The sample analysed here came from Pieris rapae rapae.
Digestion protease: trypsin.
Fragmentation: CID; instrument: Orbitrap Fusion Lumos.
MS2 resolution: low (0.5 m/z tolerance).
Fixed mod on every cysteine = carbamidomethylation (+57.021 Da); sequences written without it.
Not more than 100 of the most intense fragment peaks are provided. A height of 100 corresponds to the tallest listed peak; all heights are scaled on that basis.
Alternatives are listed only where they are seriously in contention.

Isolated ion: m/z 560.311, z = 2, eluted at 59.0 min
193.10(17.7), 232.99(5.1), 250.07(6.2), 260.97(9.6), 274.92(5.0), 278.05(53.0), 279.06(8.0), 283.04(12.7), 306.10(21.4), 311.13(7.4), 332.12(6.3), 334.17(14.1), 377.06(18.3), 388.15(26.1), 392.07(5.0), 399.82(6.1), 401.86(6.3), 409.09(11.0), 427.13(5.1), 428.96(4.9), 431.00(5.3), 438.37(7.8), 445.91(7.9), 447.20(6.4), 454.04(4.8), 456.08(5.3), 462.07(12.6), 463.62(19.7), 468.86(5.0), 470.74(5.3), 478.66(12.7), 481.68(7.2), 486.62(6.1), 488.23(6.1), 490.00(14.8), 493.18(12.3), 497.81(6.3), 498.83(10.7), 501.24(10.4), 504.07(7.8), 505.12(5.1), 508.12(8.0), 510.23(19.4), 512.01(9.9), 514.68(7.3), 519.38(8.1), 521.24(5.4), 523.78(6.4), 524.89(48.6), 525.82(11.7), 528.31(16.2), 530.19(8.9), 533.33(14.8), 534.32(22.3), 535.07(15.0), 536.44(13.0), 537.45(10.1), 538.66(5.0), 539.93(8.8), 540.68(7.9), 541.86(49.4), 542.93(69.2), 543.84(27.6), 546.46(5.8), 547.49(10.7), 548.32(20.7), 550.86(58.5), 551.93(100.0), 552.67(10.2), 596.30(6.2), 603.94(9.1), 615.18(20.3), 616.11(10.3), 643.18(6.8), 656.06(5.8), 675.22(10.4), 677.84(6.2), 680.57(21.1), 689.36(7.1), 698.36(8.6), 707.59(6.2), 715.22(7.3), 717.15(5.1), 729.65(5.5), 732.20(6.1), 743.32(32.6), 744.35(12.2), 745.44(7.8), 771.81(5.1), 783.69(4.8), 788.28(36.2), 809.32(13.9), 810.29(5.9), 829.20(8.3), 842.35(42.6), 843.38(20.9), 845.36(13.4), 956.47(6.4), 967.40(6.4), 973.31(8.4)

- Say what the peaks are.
  250.07 (a2); 260.97 (b2-NH3); 278.05 (b2); 377.06 (b3); 388.15 (y3); 478.66 (y8++); 501.24 (y4); 550.86 (parent-H2O++); 615.18 (y5); 616.11 (y5 iso1); 715.22 (b6-NH3); 732.20 (b6); 743.32 (y6); 744.35 (y6 iso1); 842.35 (y7); 843.38 (y7 iso1); 845.36 (b7); 973.31 (b8)

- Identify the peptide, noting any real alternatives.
  * YNVQNILQK: almost certain

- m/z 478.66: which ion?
  That peak, m/z 478.66, is y8++: the last 8 residues (NVQNILQK), charge 2+.

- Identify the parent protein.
  Uncharacterized protein (PIBRA_LOCUS13079, A0A9P0TWD4, Pieris brassicae), residues 662 to 670; the same sequence is also encoded elsewhere (other genes: 2).

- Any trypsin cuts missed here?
  None were missed.

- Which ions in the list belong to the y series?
  y3, y4, y5, y6, y7 and y8.